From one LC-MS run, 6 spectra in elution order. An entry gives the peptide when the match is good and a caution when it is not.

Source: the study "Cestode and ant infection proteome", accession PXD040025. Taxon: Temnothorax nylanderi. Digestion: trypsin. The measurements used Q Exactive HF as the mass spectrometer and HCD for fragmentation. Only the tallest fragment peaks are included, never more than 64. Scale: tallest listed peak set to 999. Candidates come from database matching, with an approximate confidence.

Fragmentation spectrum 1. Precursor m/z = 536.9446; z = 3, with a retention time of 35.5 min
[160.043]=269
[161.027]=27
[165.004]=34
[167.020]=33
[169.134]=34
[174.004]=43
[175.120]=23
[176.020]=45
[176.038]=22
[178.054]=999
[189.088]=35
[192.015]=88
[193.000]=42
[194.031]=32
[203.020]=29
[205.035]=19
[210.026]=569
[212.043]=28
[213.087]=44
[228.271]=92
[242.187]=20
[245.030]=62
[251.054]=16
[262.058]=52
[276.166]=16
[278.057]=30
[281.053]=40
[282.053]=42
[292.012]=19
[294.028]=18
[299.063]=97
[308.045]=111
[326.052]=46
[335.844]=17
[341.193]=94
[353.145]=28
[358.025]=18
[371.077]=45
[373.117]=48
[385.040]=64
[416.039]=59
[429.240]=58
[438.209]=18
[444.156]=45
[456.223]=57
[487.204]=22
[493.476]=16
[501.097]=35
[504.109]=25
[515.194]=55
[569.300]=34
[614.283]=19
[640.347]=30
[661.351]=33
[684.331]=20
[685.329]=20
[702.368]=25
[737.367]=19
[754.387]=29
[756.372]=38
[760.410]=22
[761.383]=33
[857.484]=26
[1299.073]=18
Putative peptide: LKPDC[Carbamidomethyl]AAVNAIDH[Carbamidomethyl]K
Confidence: 40%
Fragment matches: 242.19 -> b2+ | 341.19 -> y2+ | 438.21 -> y3-H2O+ | 456.22 -> y3+ | 569.30 -> y4+ | 640.35 -> y5+ | 684.33 -> y12++ | 685.33 -> b6+ | 737.37 -> y6-NH3+ | 754.39 -> y6+ | 756.37 -> b7+

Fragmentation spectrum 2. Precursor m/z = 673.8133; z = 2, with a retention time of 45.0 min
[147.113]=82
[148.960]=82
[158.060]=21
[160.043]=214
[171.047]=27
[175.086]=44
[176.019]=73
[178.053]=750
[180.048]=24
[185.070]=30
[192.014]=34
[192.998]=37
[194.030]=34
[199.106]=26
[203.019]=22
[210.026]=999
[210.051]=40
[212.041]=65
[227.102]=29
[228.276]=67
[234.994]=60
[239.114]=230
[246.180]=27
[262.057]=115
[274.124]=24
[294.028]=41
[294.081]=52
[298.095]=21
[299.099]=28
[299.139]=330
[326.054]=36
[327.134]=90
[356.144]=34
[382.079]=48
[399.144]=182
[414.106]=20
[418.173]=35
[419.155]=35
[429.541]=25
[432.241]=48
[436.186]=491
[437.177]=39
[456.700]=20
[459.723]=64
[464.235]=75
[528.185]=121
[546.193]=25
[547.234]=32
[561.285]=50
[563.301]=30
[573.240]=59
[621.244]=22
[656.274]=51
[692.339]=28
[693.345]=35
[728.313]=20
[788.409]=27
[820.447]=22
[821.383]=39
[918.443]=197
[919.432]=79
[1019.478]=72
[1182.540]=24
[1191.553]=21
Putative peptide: YYTPEEVSTEK with an M+1 precursor
Confidence: 99%
Calculated monoisotopic mass: 1344.6085 Da
Bonds covered: 8 of 10
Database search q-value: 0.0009
Fragment matches: 147.11 -> y1+ | 299.14 -> a2+ | 327.13 -> b2+ | 459.72 -> y8++ | 464.24 -> y4+ | 563.30 -> y5+ | 692.34 -> y6+ | 693.35 -> y6+ isotope | 821.38 -> y7+ | 918.44 -> y8+ | 1019.48 -> y9+ | 1182.54 -> y10+

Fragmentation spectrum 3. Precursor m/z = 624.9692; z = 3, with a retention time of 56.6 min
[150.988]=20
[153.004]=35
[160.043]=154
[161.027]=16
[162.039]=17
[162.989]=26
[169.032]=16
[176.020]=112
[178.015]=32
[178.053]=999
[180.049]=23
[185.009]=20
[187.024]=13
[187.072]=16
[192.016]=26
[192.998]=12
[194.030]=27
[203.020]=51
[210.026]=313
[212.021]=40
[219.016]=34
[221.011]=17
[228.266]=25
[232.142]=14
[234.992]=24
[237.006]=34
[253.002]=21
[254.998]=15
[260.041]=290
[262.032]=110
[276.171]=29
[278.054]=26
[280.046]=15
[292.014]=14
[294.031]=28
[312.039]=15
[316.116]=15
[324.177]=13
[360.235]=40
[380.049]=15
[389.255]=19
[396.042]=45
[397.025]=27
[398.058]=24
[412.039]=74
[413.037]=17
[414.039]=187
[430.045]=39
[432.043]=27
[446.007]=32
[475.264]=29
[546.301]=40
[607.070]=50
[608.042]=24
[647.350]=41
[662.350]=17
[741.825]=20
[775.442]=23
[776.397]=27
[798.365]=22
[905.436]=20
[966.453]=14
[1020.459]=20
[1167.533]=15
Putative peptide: FKLGEEFDEETADGRK with an M+2 precursor
Confidence: 90%
Calculated monoisotopic mass: 1869.8745 Da
Bonds covered: 10 of 15
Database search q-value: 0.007
Fragment matches: 276.17 -> b2+ | 324.18 -> y6++ | 360.24 -> y3+ | 389.26 -> b3+ | 475.26 -> y4+ | 546.30 -> y5+ | 647.35 -> y6+ | 741.83 -> y13++ | 776.40 -> y7+ | 798.37 -> y14++ | 905.44 -> y8+ | 966.45 -> b8+ | 1020.46 -> y9+ | 1167.53 -> y10+

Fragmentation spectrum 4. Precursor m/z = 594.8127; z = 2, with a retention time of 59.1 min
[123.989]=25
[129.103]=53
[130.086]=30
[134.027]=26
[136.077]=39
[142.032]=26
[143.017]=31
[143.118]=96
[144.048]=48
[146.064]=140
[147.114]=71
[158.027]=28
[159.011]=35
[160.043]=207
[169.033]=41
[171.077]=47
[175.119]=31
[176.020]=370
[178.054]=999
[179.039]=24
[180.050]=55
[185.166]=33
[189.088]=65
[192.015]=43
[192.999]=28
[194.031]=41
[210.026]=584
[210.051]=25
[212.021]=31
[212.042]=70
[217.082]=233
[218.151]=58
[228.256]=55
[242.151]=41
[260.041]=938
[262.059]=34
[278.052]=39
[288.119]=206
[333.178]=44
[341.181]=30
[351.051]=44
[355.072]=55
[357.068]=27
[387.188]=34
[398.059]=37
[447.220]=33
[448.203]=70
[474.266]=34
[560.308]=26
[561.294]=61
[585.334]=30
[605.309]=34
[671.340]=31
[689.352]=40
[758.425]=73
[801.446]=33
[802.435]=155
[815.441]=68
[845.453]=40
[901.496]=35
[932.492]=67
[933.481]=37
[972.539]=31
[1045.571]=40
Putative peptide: TDAVLQLN[Deamidated]DAK
Confidence: 75%
Other possibilities: TDAVLQ[Deamidated]LNDAK, 20%
Fragment matches, taking the likeliest candidate: 129.10 -> y1-H2O+ | 130.09 -> y1-NH3+ | 147.11 -> y1+ | 189.09 -> a2+ | 217.08 -> b2+ | 218.15 -> y2+ | 288.12 -> b3+ | 333.18 -> y3+ | 387.19 -> b4+ | 448.20 -> y4+ | 561.29 -> y5+ | 671.34 -> y6-H2O+ | 689.35 -> y6+ | 802.44 -> y7+ | 901.50 -> y8+ | 972.54 -> y9+

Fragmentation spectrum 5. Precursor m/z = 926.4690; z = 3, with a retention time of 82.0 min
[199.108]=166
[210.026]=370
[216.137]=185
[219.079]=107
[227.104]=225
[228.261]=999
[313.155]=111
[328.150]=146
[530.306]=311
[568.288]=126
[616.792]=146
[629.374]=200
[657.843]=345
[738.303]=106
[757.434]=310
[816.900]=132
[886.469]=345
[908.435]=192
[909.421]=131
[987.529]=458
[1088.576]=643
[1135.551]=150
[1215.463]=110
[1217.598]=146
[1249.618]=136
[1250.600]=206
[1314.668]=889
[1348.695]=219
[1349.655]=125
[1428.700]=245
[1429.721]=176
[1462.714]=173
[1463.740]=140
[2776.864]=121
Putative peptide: SKLSETFDNLNVNPETTEQVNQLR with an M+1 precursor
Confidence: 99%
Calculated monoisotopic mass: 2775.3675 Da
Bonds covered: 13 of 23
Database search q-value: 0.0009
Fragment matches: 199.11 -> b2-NH3+ | 216.14 -> b2+ | 227.10 -> int PE | 328.15 -> int PET | 530.31 -> y4+ | 568.29 -> b10++ | 616.79 -> b11-NH3++ | 629.37 -> y5+ | 657.84 -> y11++ | 757.43 -> y6+ | 886.47 -> y7+ | 908.44 -> b8+ | 987.53 -> y8+ | 1088.58 -> y9+ | 1135.55 -> b10+ | 1217.60 -> y10+ | 1249.62 -> b11+ | 1314.67 -> y11+ | 1348.70 -> b12+ | 1428.70 -> y12+ | 1462.71 -> b13+

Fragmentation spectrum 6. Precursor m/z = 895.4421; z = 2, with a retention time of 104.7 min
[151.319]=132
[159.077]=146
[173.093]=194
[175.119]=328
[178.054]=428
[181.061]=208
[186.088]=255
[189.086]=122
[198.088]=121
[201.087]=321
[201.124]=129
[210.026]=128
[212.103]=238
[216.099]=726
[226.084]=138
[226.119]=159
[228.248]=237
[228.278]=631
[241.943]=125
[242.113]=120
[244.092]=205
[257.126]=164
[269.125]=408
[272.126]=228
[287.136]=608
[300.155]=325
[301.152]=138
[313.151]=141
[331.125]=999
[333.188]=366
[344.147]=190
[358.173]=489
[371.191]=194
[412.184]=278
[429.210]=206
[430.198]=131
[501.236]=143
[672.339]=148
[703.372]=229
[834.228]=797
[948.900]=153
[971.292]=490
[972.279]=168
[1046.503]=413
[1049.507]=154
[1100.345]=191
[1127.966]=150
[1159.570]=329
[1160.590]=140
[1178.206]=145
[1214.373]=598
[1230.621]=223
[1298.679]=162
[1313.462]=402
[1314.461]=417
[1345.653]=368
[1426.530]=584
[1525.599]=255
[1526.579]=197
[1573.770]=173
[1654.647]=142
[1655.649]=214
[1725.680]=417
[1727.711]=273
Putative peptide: SQDLDALDDLANELEK with an M+1 precursor
Confidence: 80%
Fragment matches: 198.09 -> b2-H2O+ | 216.10 -> b2+ | 331.13 -> b3+ | 703.37 -> y6+ | 1046.50 -> y9+ | 1230.62 -> y11+ | 1345.65 -> y12+ | 1573.77 -> y14+